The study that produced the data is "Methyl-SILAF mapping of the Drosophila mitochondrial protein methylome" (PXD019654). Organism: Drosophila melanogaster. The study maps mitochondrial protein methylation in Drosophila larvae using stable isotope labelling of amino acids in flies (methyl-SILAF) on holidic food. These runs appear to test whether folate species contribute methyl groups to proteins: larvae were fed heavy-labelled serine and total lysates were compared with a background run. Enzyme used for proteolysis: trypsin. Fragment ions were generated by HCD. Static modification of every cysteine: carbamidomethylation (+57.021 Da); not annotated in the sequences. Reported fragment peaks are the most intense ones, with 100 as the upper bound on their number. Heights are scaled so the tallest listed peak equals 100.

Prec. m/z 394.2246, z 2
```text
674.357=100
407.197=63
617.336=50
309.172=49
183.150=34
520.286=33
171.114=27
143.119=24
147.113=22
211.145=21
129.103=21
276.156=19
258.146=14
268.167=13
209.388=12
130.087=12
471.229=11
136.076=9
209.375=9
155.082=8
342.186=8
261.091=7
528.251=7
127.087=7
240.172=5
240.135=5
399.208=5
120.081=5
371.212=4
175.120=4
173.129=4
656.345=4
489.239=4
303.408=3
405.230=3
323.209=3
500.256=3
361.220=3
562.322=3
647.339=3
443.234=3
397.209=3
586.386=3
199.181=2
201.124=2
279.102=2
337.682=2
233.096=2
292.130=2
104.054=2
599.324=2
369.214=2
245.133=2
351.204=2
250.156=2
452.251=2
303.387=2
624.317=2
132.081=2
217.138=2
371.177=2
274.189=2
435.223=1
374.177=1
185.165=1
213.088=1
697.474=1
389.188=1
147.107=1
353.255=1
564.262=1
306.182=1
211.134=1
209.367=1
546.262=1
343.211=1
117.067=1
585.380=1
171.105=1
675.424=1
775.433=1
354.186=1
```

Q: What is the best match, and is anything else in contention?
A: LGPIMEK, probability 99%

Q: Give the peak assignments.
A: 104.054 -> immonium M | 127.087 -> int(GP-CO) | 129.103 -> y(1)-H2O | 130.087 -> y(1)-NH3 | 143.119 -> a(2) | 147.113 -> y(1) | 155.082 -> int(GP) | 171.114 -> b(2) | 183.150 -> int(PI-CO) | 211.145 -> int(PI) | 217.138 -> int(IM-CO) | 233.096 -> int(ME-CO) | 240.172 -> a(3) | 245.133 -> int(IM) | 250.156 -> b(3)-H2O | 258.146 -> y(2)-H2O | 261.091 -> int(ME) | 268.167 -> b(3) | 276.156 -> y(2) | 309.172 -> y(5)^2 | 337.682 -> y(6)^2 | 342.186 -> int(PIM) | 374.177 -> int(IME) | 389.188 -> y(3)-H2O | 399.208 -> int(GPIM) | 407.197 -> y(3) | 471.229 -> int(PIME) | 520.286 -> y(4) | 599.324 -> y(5)-H2O | 617.336 -> y(5) | 656.345 -> y(6)-H2O | 674.357 -> y(6)

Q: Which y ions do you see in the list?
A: y1, y2, y3, y4, y5 and y6.